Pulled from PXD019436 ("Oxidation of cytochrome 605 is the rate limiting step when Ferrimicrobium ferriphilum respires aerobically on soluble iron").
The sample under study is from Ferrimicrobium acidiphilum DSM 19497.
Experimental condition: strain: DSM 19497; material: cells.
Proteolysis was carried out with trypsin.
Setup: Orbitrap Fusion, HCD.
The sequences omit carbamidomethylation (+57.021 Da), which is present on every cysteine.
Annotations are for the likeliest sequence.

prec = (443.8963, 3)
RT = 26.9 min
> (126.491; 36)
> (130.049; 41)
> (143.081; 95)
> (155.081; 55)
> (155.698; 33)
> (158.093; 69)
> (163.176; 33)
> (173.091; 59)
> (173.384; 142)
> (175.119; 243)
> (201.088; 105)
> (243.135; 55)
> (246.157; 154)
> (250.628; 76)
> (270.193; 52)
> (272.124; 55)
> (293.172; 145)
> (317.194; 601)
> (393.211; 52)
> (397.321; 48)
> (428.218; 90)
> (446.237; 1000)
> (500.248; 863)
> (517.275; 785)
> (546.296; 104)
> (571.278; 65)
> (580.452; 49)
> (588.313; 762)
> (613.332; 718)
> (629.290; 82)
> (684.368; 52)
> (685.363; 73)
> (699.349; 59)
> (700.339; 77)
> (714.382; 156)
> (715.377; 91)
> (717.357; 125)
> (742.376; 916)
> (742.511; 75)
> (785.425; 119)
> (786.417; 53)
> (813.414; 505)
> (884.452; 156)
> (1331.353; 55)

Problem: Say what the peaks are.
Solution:
- int. AA, 143.081
- y1-NH3, 158.093
- int. EA-CO, 173.091
- y1, 175.119
- int. EA, 201.088
- int. LE, 243.135
- y2, 246.157
- b4^2, 250.628
- b2, 270.193
- int. EAA, 272.124
- y3, 317.194
- y4, 446.237
- b4, 500.248
- y5, 517.275
- y6, 588.313
- b5, 613.332
- y7-H2O, 699.349
- a6, 714.382
- y7, 717.357
- b6, 742.376
- b7, 813.414
- b8, 884.452

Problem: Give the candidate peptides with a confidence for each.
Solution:
1. IRDDLEAAEAAR: 99%

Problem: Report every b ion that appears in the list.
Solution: b2, b4, b5, b6, b7 and b8.

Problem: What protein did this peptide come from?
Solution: ATP synthase subunit b (atpF, A0A0D8FWR0), residues 53 to 64.